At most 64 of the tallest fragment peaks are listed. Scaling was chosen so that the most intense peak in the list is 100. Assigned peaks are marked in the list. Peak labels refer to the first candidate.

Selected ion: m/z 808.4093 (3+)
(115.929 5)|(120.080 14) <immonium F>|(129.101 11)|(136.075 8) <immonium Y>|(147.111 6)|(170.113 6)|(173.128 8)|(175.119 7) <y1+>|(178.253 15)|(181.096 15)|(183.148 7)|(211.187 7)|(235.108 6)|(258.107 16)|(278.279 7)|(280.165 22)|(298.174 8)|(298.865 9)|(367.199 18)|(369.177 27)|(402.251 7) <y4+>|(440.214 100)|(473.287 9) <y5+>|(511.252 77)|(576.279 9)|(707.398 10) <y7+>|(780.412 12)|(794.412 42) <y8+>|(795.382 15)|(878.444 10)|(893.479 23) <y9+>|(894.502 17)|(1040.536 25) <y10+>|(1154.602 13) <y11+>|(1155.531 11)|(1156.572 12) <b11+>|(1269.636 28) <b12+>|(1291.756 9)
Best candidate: GANYKPYGGTFLNFVSYAAGAVR - 0.90
Monoisotopic mass: 2422.2070 Da
Matched intensity: 31%
Cleavage: one end was not made by the enzyme
Residues the ladder does not order: G1-F11, Y17-A18, G20-V22

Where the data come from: Recorded for this sample: organism: Saccharomyces cerevisiae. Proteolysis: trypsin. MS/MS fragmentation: HCD.